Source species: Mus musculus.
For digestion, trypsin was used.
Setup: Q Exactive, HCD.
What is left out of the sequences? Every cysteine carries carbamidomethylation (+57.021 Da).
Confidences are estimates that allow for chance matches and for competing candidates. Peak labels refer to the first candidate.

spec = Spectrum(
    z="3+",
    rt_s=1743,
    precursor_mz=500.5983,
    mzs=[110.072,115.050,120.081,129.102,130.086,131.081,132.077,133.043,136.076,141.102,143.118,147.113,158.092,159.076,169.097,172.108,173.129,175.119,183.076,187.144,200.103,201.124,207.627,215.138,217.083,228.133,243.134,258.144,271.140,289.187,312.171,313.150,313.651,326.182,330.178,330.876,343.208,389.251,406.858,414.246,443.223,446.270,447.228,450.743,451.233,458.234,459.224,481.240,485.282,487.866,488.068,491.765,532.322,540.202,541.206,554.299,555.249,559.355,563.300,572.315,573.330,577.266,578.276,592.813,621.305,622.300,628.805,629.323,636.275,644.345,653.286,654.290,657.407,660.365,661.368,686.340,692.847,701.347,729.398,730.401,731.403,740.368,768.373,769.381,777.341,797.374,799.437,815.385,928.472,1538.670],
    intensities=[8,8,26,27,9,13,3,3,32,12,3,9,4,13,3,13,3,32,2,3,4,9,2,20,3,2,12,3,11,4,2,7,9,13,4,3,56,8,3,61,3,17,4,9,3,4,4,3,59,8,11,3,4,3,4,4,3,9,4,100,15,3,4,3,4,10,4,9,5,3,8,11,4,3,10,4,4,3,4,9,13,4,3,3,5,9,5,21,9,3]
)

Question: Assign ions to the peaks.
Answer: y1 at 175.12; y3 at 343.21; y3++ at 172.11; y4 at 414.25; y4++ at 207.63; y5 at 485.28; y9 at 799.44; y12++ at 629.32; b2 at 243.13; b5 at 701.35; b7 at 815.39; b8 at 928.47; y1-NH3 at 158.09; y3-NH3 at 326.18; b4-H2O at 554.30; b7-H2O at 797.37; a2 at 215.14; internal GG at 115.05; internal SA-CO at 131.08; internal AP-CO at 141.10; internal SA at 159.08; internal AP at 169.10; internal LS-CO at 173.13; internal LS at 201.12; internal SE at 217.08; internal GGL at 228.13; internal GLS at 258.14; internal K(gg)S at 330.18

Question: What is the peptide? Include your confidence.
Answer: LEK(gg)SEGGLSAAPAR - 99%

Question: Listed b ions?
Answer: b2, b5, b7 and b8.